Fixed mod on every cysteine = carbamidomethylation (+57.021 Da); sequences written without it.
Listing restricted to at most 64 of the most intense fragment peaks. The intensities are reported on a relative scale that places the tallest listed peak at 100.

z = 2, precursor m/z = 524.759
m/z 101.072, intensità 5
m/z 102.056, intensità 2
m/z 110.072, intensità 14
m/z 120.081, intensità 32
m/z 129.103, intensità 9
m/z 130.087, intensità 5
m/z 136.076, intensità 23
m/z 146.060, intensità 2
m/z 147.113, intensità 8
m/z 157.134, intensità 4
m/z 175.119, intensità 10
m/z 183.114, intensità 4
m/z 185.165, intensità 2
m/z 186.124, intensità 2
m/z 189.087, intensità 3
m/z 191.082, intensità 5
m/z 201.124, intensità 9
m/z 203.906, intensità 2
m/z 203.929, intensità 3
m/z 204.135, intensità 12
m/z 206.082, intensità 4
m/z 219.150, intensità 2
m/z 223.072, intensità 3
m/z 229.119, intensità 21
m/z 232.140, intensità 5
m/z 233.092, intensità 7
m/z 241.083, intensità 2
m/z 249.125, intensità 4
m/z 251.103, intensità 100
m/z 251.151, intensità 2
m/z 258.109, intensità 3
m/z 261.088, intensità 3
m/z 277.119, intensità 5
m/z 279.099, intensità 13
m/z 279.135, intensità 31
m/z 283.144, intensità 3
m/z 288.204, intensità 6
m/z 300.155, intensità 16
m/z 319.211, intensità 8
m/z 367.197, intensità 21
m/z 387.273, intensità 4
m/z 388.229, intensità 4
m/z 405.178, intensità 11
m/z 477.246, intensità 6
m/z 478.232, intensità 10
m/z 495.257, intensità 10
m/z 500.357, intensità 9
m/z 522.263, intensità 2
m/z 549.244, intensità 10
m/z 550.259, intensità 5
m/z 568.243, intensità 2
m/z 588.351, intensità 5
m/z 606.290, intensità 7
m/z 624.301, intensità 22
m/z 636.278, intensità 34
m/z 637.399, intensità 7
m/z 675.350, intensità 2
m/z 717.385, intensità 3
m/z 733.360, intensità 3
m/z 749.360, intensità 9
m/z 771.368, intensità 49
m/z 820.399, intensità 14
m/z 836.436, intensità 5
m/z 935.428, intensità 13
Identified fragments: 175.119 -> y1 +R, 232.140 -> y2 +G, 549.244 -> y5 +GME, 636.278 -> y6 +S, 749.360 -> y7 +L, 820.399 -> y8 +A, 935.428 -> y9 +D, 229.119 -> b2 +ID, 300.155 -> b3 +A, 201.124 -> a2, 102.056 -> imm. E
Best match: IDALSGMEGR
Estimated confidence: near certain
Chemical formula: C42H73N13O16S; Calculated monoisotopic mass: 1047.5019 Da; Cleavages seen: 7 of 9; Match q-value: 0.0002; Organism: Homo sapiens; Order taken from the database: G6-E8

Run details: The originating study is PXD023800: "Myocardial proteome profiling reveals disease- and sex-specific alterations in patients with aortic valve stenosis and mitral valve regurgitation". Organism of origin: Homo sapiens. The sample: run type: pooled QC; method: Q Exactive HF-X, label-free data-dependent acquisition, unfractionated. Cleavage enzyme: trypsin. Fragmentation = HCD.